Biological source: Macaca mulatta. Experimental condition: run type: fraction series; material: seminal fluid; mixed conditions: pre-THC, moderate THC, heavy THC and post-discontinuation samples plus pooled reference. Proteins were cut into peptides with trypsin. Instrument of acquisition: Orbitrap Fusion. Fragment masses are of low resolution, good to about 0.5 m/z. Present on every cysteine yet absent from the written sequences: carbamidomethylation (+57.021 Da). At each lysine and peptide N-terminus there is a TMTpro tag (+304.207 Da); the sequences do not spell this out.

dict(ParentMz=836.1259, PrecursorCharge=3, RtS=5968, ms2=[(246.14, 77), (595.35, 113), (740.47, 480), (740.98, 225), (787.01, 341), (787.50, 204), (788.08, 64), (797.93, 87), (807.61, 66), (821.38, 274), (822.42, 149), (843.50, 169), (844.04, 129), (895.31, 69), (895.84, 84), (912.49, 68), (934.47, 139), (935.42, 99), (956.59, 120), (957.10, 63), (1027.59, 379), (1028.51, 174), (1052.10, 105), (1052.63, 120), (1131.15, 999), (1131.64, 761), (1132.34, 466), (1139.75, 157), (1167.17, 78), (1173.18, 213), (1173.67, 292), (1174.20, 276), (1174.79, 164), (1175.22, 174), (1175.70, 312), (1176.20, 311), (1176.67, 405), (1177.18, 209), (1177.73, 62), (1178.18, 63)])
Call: VMFTEDLKLPESFDAR
Certainty: 0.90
Also possible: none in contention
Modified residues: only the fixed ones
Matched intensity: 43%
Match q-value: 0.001
Precursor neutral mass: 2505.356 Da
Annotation: 246.14 is y2, 595.35 is y5, 821.38 is y7, 934.47 is y8, 740.47 is y10(2+), 797.93 is y11(2+), 1052.10 is y15(2+), 912.49 is b5, 1027.59 is b6, 787.01 is b8(2+), 843.50 is b9(2+), 956.59 is b11(2+), 1131.15 is b14(2+), 822.42 is y7 iso1, 935.42 is y8 iso1, 1028.51 is b6 iso1